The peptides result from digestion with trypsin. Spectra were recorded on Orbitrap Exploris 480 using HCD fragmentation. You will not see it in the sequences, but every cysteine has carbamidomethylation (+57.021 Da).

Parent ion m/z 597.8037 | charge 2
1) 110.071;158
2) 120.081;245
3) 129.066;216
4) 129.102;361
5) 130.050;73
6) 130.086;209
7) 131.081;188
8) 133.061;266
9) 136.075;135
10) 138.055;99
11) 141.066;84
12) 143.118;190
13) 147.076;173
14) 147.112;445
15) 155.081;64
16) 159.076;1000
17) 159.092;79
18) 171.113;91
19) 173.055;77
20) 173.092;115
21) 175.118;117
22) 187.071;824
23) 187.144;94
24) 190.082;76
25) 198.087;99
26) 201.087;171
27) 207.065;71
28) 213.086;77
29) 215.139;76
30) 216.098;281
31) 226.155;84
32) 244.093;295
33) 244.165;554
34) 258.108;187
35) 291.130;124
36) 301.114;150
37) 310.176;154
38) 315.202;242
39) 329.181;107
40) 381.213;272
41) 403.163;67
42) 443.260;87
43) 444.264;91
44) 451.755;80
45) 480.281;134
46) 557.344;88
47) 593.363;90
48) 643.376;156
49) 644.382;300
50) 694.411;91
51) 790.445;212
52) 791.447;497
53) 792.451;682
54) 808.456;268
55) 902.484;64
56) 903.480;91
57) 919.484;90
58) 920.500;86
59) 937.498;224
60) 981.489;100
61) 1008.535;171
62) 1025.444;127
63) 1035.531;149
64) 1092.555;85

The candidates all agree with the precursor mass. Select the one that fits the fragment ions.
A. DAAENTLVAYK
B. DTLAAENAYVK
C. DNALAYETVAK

A: DAAENTLVAYK. Count the b and y ions that match: 11 for A, 2 for B and 2 for C.

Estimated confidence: 0.99
Ion assignments: 129.102 -> y1-H2O+; 130.086 -> y1-NH3+; 136.075 -> immonium Y; 147.112 -> y1+; 159.076 -> a2+; 187.071 -> b2+; 258.108 -> b3+; 310.176 -> y2+; 329.181 -> internal NTL; 381.213 -> y3+; 480.281 -> y4+; 593.363 -> y5+; 694.411 -> y6+; 790.445 -> y7-H2O+; 808.456 -> y7+; 919.484 -> y8-H2O+; 937.498 -> y8+; 1008.535 -> y9+